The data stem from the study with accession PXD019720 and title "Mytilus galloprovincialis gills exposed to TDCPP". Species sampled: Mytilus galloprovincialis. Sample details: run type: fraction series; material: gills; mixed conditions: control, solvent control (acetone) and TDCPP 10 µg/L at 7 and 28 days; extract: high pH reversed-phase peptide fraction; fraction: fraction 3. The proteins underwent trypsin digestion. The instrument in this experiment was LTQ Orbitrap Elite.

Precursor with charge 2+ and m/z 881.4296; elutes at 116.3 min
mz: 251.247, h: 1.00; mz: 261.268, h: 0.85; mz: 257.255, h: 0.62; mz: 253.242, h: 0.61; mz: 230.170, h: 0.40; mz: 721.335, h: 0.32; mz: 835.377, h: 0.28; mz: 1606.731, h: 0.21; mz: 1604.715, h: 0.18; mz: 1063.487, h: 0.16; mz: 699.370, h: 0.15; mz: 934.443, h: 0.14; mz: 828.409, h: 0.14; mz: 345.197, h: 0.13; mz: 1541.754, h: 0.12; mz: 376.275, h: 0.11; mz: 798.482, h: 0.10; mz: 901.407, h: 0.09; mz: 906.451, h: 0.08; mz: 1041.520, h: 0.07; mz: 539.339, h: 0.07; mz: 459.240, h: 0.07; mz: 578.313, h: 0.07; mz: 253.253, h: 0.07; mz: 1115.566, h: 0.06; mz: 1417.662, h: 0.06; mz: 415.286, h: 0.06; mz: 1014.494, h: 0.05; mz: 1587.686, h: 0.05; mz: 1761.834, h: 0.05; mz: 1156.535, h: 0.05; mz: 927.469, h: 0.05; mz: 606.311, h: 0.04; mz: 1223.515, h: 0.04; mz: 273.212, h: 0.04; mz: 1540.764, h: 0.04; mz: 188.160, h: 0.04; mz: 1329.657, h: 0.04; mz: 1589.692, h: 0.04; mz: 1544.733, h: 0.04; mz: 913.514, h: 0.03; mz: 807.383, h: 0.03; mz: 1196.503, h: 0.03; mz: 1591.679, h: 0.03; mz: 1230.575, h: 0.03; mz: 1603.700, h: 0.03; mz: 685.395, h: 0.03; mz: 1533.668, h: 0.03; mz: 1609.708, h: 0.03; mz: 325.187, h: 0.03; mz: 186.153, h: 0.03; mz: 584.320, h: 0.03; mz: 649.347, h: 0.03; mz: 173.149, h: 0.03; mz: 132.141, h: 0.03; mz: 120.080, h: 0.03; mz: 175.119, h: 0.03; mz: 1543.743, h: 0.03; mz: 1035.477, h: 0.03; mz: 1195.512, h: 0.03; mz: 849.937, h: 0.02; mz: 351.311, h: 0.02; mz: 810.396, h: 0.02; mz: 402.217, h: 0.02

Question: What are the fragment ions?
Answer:
230.170,tag ion
721.335,b5
835.377,b6
1063.487,b8
699.370,y3
934.443,b7
828.409,y4
345.197,b1
376.275,y1
906.451,a7
1041.520,y6
539.339,y2
459.240,b3
578.313,a4
1417.662,y10
1156.535,y7
927.469,y5
606.311,b4
1223.515,b9
807.383,a6
120.080,imm F
810.396,y4-H2O
402.217,b2

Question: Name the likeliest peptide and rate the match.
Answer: (tmt)-DGGFDNVEC(cam)YK(tmt)
Confidence in the match: 99%

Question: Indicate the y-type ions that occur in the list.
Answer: y1, y2, y3, y4, y5, y6, y7 and y10.

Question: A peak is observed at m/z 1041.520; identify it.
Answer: The peak at m/z 1041.520 is assigned to y6, which represents the last 6 residues (NVECYK), charge 1+.

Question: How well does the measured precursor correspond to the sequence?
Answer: With a calculated m/z of 881.4295, the error comes to +0.1 ppm.

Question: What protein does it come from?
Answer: Cellular nucleic acid-binding protein (MGAL_10B003447, A0A8B6EM47), residues 183 to 193.